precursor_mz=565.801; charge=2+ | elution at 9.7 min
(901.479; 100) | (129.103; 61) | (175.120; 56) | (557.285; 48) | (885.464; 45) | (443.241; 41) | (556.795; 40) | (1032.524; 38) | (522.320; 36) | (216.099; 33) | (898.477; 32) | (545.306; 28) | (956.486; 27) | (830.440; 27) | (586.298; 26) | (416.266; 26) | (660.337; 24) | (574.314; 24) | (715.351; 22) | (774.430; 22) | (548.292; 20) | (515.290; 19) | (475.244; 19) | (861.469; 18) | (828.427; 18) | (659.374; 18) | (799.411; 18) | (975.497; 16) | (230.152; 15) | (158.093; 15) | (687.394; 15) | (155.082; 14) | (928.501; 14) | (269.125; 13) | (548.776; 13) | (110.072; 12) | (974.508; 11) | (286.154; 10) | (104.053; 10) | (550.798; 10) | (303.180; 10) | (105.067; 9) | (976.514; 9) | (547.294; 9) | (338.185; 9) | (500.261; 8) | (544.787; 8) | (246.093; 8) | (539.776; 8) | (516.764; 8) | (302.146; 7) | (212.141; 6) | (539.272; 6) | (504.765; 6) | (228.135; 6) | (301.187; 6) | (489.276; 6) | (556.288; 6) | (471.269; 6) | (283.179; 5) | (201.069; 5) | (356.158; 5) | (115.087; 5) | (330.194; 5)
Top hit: SQVRDEIGAR (prob. 99%)
Theoretical neutral mass: 1129.5840 Da
Backbone bonds with an ion: 6 of 9
Order not fixed by the main ion series: S1-Q2, V3-R4, G8-A9
Peak labels: 175.120 y1 | 557.285 precursor-NH3(2+) | 556.795 precursor-H2O(2+) | 216.099 b2 | 898.477 y8-NH3 | 545.306 y5 | 956.486 b9 | 586.298 b5 | 416.266 y4 | 660.337 y6 | 715.351 b6 | 828.427 b7 | 799.411 y7-NH3 | 158.093 y1-NH3 | 286.154 y3-NH3 | 303.180 y3 | 471.269 b4

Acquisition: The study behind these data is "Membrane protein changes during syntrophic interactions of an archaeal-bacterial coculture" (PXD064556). The study's record names Nitratidesulfovibrio vulgaris str. Hildenborough and Methanococcus maripaludis S2. Experimental condition: material: whole cells; medium: CCMA medium, anaerobic, 37 °C; time: stationary phase. Proteolysis was carried out with trypsin. How were the spectra acquired? On Orbitrap Exploris 480, using HCD.